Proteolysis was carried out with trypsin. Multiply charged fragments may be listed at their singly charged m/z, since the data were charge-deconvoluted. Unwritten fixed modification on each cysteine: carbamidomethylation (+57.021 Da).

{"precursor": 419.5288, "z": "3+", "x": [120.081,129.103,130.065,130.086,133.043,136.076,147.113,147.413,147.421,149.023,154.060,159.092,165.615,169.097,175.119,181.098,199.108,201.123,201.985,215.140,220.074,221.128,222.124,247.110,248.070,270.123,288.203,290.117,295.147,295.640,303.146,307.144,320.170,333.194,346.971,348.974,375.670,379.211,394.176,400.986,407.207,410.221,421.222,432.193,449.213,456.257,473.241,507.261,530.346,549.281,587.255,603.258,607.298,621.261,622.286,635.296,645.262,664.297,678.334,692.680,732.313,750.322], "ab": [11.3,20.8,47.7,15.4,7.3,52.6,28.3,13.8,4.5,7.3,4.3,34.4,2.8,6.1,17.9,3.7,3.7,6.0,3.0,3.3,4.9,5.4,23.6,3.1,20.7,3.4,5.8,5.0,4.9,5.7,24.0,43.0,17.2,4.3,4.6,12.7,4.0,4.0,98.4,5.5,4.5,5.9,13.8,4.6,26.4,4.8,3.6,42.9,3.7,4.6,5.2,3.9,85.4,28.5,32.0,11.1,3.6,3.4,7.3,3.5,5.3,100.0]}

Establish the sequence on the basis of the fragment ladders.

The precursor has m/z 419.5288 and charge 3+, which gives a neutral mass of 1255.565 Da.

Here is the y series, read from the C-terminus and starting from water plus a proton (19.018):
y1 147.113: +128.095 = K
y2 307.144: +160.031 = C(+57.02)
y3 394.176: +87.032 = S
y4 507.261: +113.085 = L/I
y5 622.286: +115.025 = D
Remainder from the last y ion to MH+: 634.29 = a gap that this step does not resolve

b series, N-terminal residue first, counted from a proton (1.007):
b2 320.170: +319.163 = tentatively R + Y, order unknown
b3 449.213: +129.043 = E
b4 635.296: +186.083 = W
b5 750.322: +115.026 = D

Partial sequence: <gap 319.163>EWDLSCK. Each L may be isoleucine.

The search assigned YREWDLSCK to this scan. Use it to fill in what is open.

- YR: calculated 319.164, observed 319.163
Its calculated mass is 1255.566 Da, and the precursor gives 1255.565.

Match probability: 99%
Interpreted peaks: 750.322 is b5 | 394.176 is y3 | 607.298 is a4 | 136.076 is imm Y | 307.144 is y2 | 507.261 is y4 | 159.092 is imm W | 622.286 is y5 | 147.113 is y1 | 449.213 is b3 | 303.146 is b2-NH3 | 129.103 is y1-H2O | 248.070 is int SC | 320.170 is b2 | 130.086 is y1-NH3 | 421.222 is a3 | 635.296 is b4 | 133.043 is imm C(cam) | 201.123 is int LS | 732.313 is b5-H2O | 587.255 is int REWD | 290.117 is y2-NH3 | 220.074 is int SC-CO | 432.193 is b3-NH3